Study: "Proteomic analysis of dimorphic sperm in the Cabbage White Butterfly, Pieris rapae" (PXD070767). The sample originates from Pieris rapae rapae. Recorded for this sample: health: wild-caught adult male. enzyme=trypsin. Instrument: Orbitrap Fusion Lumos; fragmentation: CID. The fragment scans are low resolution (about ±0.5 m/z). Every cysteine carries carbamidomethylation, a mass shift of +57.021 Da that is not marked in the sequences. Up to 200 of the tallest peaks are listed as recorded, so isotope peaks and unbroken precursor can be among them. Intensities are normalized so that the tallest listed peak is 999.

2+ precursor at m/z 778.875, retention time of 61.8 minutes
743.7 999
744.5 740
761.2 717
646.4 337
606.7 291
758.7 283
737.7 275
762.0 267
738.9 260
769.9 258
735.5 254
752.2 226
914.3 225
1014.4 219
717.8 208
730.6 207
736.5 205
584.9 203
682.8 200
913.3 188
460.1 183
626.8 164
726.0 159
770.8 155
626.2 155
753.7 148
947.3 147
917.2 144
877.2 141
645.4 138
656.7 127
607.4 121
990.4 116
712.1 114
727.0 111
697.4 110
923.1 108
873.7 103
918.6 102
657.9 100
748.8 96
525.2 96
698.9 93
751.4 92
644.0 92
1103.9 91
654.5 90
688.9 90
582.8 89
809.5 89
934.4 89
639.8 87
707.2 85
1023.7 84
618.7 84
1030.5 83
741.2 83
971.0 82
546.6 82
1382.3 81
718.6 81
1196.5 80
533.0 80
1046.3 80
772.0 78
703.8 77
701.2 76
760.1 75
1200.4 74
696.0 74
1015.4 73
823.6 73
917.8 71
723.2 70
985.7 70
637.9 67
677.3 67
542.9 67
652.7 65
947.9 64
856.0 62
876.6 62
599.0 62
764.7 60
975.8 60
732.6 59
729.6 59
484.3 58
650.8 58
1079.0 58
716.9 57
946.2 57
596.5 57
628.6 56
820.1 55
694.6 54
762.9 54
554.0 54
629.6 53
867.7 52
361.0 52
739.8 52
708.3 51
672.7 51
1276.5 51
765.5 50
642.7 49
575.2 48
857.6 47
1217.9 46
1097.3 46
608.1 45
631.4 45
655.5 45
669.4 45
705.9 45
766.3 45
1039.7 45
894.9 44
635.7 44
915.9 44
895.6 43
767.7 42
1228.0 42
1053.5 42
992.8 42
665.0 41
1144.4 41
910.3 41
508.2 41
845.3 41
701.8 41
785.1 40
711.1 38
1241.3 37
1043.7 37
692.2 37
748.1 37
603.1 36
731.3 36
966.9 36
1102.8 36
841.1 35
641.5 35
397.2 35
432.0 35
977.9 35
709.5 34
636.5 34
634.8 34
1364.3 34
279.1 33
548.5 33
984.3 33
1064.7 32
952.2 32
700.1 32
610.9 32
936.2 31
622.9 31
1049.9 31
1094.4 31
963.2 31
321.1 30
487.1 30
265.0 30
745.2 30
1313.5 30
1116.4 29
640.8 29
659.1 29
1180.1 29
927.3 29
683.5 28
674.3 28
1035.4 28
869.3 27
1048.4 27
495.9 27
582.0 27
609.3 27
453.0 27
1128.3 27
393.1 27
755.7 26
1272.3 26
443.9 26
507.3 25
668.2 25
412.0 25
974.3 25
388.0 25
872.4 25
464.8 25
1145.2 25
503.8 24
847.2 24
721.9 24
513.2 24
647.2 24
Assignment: AGGGGGGETPDQIVWR (prob. 0.99)
Modified residues: none
Calculated mass: 1555.7379 Da
Intensity explained: 17%
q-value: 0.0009
Neutral mass: 1555.735 Da
Peaks accounted for:
743.7: y15++
769.9: precursor-H2O++
1014.4: y8+
913.3: y7+
460.1: y3+
626.2: b9-H2O+
657.9: y12++
525.2: b8-H2O+
644.0: b9+
741.2: b10+
1196.5: b14+
701.2: y5+
1200.4: y10+
1015.4: y8+ isotope
723.2: b10-H2O+
361.0: y2+
1097.3: b13+
984.3: b12+